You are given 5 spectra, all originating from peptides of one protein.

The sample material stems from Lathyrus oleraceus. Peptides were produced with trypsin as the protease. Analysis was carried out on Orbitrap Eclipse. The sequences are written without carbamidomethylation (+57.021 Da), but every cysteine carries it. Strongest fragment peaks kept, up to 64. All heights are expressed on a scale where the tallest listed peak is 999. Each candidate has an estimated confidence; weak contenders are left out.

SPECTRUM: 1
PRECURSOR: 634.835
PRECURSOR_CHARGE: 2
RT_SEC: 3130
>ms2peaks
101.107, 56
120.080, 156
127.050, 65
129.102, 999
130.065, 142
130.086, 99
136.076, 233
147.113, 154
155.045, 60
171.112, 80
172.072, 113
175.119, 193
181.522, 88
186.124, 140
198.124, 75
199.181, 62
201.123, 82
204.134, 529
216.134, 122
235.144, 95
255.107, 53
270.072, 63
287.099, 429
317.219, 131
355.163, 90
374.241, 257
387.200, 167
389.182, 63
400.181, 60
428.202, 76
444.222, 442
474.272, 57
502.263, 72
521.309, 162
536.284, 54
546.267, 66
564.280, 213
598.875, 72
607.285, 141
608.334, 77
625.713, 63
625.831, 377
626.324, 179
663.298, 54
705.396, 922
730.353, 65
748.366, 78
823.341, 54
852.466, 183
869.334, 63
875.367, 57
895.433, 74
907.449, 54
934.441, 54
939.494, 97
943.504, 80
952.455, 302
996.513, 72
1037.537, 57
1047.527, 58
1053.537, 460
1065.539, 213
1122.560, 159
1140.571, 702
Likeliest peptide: KSGGSFPSFGLGK
Chance of being right: 99%
Other candidates: -
Peak labels:
ion	m/z
a1	101.107
immonium F	120.080
y1-H2O	129.102
y1-NH3	130.086
y1	147.113
int. GL	171.112
y2-H2O	186.124
b2-H2O	198.124
y2	204.134
b2	216.134
y3	317.219
y4	374.241
int. GSFP	389.182
b5-NH3	400.181
y5	521.309
a6	536.284
b6-H2O	546.267
b6	564.280
prec-H2O++	625.831
prec-NH3++	626.324
y7	705.396
b8-H2O	730.353
b8	748.366
y8	852.466
b9	895.433
b10-H2O	934.441
y9	939.494
b10	952.455
y10	996.513
a11	1037.537
b11-H2O	1047.527
y11	1053.537
b11	1065.539
b12	1122.560
y12	1140.571

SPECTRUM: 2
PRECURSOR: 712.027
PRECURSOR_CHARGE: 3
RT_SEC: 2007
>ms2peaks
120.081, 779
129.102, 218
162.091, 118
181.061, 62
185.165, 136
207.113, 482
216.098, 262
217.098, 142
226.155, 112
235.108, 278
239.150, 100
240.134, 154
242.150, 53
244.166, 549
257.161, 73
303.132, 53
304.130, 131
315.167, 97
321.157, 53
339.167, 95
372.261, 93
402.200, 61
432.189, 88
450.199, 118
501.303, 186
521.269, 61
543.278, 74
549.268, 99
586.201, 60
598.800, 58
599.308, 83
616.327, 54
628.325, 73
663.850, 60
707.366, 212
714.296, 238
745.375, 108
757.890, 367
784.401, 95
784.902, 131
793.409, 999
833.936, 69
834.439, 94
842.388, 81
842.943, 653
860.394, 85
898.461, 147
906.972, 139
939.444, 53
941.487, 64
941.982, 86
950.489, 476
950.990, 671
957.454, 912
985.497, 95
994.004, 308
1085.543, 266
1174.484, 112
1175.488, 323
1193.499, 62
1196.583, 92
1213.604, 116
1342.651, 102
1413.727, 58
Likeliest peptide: FSSQVATSIQKPDEDEKPK
Chance of being right: 99%
Other candidates: -
Peak labels:
ion	m/z
immonium F	120.081
y1-H2O	129.102
a2	207.113
int. SQ	216.098
b2-H2O	217.098
y2-H2O	226.155
b2	235.108
y4-H2O++	242.150
y2	244.166
int. QK	257.161
int. SSQ	303.132
b3-H2O	304.130
int. SQV	315.167
y3	372.261
int. SSQV	402.200
b4-H2O	432.189
b4	450.199
y4	501.303
a5	521.269
y9++	543.278
b5	549.268
int. PDEDE	586.201
y10-NH3++	598.800
y5-NH3	599.308
y5	616.327
y11++	663.850
y12++	707.366
int. PDEDEK	714.296
y6	745.375
y13++	757.890
y14-H2O++	784.401
y14-NH3++	784.902
y14++	793.409
y15-H2O++	833.936
y15-H2O++ 13C	834.439
y7-H2O	842.388
y15++	842.943
y7	860.394
y16-NH3++	898.461
y16++	906.972
y8-H2O	939.444
y17-H2O++	941.487
y17-NH3++	941.982
y17++	950.489
y17++ 13C	950.990
y8	957.454
y18++	994.004
y9	1085.543
y10-NH3	1196.583
y10	1213.604
y12	1413.727

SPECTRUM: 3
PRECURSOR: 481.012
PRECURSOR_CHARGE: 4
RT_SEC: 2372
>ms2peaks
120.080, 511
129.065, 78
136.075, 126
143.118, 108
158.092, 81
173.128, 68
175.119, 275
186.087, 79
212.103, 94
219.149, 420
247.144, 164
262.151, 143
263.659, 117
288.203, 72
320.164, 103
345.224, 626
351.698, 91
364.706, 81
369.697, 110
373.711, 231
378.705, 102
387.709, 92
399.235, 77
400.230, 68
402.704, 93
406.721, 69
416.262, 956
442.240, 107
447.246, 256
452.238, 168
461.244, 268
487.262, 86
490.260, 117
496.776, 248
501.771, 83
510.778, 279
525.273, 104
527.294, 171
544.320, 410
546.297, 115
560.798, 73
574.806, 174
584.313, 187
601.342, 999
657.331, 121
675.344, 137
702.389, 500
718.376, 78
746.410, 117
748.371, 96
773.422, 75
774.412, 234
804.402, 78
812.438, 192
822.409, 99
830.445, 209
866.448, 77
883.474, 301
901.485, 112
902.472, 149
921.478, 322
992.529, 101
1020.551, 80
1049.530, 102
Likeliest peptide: RKDSSTVFVAGATGQAGIR
Chance of being right: 99%
Other candidates: -
Peak labels:
ion	m/z
immonium F	120.080
int. AG	129.065
y1-NH3	158.092
y1	175.119
int. GQ	186.087
int. VF-CO	219.149
int. VF	247.144
y2	288.203
y3	345.224
y7++	351.698
b7-H2O++	378.705
b7++	387.709
y4-NH3	399.235
b3	400.230
y9-H2O++	406.721
y4	416.262
y10-H2O++	442.240
b8-H2O++	452.238
b8++	461.244
b4	487.262
b9-H2O++	501.771
b9++	510.778
y5-NH3	527.294
y5	544.320
b10++	546.297
b11++	574.806
y6-NH3	584.313
y6	601.342
b6-H2O	657.331
b6	675.344
y7	702.389
y8	773.422
b7	774.412
y9-H2O	812.438
y9	830.445
y10-H2O	883.474
y10	901.485
b8	921.478
b9	1020.551

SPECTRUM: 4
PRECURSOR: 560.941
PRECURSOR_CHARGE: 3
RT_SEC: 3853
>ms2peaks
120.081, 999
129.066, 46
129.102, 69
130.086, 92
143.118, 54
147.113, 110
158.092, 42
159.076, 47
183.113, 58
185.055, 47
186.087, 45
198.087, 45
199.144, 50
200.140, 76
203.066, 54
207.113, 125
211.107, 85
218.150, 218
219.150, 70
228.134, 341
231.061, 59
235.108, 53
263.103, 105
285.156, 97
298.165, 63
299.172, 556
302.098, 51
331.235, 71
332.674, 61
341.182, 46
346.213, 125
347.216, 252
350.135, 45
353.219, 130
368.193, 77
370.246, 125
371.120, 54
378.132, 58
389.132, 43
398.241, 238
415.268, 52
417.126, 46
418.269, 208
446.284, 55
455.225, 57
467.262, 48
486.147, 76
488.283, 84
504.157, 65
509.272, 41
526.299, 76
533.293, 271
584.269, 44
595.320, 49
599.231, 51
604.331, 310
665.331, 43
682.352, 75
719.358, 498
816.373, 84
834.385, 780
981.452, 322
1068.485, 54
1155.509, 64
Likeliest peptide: LNAVQSSFDDADSIAK
Chance of being right: 99%
Other candidates: -
Peak labels:
ion	m/z
immonium F	120.081
y1-H2O	129.102
y1-NH3	130.086
y1	147.113
int. NA-CO	158.092
int. DS-H2O	185.055
int. NA	186.087
a2	200.140
int. DS	203.066
int. SF-CO	207.113
b2-NH3	211.107
y2	218.150
b2	228.134
int. DD	231.061
int. SF	235.108
int. FD	263.103
int. NAV	285.156
b3	299.172
int. DDA	302.098
y3	331.235
int. SFD	350.135
a4	370.246
int. FDD	378.132
int. DADS	389.132
b4	398.241
int. DDAD	417.126
y4	418.269
b5-NH3	509.272
b5	526.299
y5	533.293
b6-H2O	595.320
y6	604.331
b7-H2O	682.352
y7	719.358
y8-H2O	816.373
y8	834.385
y9	981.452
y10	1068.485
y11	1155.509

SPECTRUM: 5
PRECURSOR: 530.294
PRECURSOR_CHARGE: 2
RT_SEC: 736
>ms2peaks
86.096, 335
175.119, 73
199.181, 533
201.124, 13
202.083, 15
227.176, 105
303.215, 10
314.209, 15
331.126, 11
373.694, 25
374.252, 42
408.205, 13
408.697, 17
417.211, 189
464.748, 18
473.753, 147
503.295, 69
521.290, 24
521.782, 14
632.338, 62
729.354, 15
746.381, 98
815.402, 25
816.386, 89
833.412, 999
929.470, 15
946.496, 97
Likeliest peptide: IISNEEAKR
Chance of being right: 99%
Other candidates: -
Peak labels:
ion	m/z
immonium L/I	86.096
y1	175.119
a2	199.181
int. IS	201.124
int. SN	202.083
b2	227.176
y2	303.215
b3	314.209
int. SNE	331.126
y6++	373.694
y3	374.252
y7-H2O++	408.205
y7-NH3++	408.697
y7++	417.211
y8-H2O++	464.748
y8++	473.753
y4	503.295
prec-H2O++	521.290
prec-NH3++	521.782
y5	632.338
y6-NH3	729.354
y6	746.381
y7-H2O	815.402
y7-NH3	816.386
y7	833.412
y8-NH3	929.470
y8	946.496

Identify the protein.
NAD(P)-binding domain-containing protein (KIW84_075688, A0A9D4ZZT6, Pisum sativum).

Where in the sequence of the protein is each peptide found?
KSGGSFPSFGLGK (38-50), RKDSSTVFVAGATGQAGIR (105-123), IISNEEAKR (157-165), LNAVQSSFDDADSIAK (166-181), FSSQVATSIQKPDEDEKPK (420-438).

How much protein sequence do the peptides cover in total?
Of 503 residues, they cover 76 (15%).